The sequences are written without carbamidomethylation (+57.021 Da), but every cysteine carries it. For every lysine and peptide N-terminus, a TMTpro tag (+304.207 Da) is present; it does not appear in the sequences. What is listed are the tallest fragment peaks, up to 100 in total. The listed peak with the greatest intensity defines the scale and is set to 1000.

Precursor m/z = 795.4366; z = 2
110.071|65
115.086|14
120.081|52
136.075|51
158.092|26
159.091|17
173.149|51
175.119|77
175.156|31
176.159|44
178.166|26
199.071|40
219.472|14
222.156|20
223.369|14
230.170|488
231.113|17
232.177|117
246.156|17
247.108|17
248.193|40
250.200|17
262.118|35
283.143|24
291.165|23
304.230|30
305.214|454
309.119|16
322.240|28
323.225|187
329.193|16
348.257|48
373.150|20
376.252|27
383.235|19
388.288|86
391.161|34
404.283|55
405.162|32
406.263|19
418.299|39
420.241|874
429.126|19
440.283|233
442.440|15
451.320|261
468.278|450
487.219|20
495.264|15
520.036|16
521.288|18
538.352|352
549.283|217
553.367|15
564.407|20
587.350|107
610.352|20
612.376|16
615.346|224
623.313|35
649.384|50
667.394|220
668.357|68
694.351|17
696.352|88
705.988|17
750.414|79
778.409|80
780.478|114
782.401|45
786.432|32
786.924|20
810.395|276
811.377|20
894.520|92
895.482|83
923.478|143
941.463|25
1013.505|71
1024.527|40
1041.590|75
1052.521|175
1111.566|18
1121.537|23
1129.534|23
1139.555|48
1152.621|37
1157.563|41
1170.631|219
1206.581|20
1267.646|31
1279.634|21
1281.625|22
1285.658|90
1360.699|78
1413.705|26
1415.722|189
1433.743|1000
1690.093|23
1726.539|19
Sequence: N(deam)EFNLESK (confidence 99%)
Molecular formula: C58[13C]14H114N12[15N]4O23 | Monoisotopic mass: 1588.8594 Da | Precursor mass error: -0.5 ppm | Cleavages seen: 7 of 7 | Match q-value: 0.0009 | Order not shown by the fragments: none
Matched peaks:
- 120.08: immonium F
- 305.21: intact tag
- 373.15: int. EFN-H2O
- 391.16: int. EFN
- 420.24: b1
- 451.32: y1
- 538.35: y2
- 549.28: b2
- 649.38: y3-H2O
- 667.39: y3
- 668.36: a3
- 696.35: b3
- 780.48: y4
- 782.40: a4
- 786.43: parent-H2O^2+
- 786.92: parent-NH3^2+
- 810.40: b4
- 894.52: y5
- 895.48: a5
- 923.48: b5
- 1024.53: a6
- 1041.59: y6
- 1052.52: b6
- 1121.54: b7-H2O
- 1139.56: b7
- 1152.62: y7-H2O
- 1170.63: y7

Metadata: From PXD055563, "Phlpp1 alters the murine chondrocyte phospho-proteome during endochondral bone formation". The sample comes from Mus musculus. Sample conditions: material: chondrocytes; extract: total protein (unenriched); fraction: 07. The enzyme used for digestion was trypsin. The peptides were measured on Orbitrap Fusion Lumos.